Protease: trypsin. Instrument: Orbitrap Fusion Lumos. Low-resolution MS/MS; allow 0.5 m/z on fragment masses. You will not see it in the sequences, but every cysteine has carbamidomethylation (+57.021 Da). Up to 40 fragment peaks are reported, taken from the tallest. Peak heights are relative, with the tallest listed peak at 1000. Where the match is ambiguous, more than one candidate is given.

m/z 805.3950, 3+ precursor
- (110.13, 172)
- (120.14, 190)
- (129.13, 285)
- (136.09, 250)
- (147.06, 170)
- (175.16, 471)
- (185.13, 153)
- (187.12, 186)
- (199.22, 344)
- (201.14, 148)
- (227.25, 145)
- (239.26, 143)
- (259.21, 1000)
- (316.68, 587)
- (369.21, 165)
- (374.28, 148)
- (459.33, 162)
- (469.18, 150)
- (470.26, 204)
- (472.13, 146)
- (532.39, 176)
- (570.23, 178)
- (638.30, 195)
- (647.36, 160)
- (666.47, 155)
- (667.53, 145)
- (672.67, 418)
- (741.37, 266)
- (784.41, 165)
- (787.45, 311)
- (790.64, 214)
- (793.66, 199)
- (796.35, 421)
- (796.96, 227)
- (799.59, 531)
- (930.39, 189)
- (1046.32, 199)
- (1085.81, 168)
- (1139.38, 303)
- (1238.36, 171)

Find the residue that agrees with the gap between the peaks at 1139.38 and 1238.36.
The gap equals 98.98 and corresponds to valine (V), which has a residue mass of 99.07.

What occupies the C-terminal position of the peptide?
Arginine (R).

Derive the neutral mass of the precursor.
Neutral mass = 3 × (m/z − 1.00728) = 2413.163 Da.

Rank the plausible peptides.
LLGDRYEYEVITTNDDRWR (99%)

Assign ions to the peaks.
- Y immonium, 136.09
- y1, 175.16
- a2, 199.22
- b2, 227.25
- y3^2, 259.21
- y4^2, 316.68
- y5^2, 374.28
- y11^3, 469.18
- y8^2, 532.39
- b9^2, 570.23
- y10^2, 638.30
- y15^3, 672.67
- y12^2, 784.41
- p-H2O^3, 799.59
- y14^2, 930.39
- y8-NH3, 1046.32
- b9, 1139.38
- b10, 1238.36

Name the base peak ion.
m/z 259.21 represents y3^2, namely the last 3 residues (RWR), charge 2+.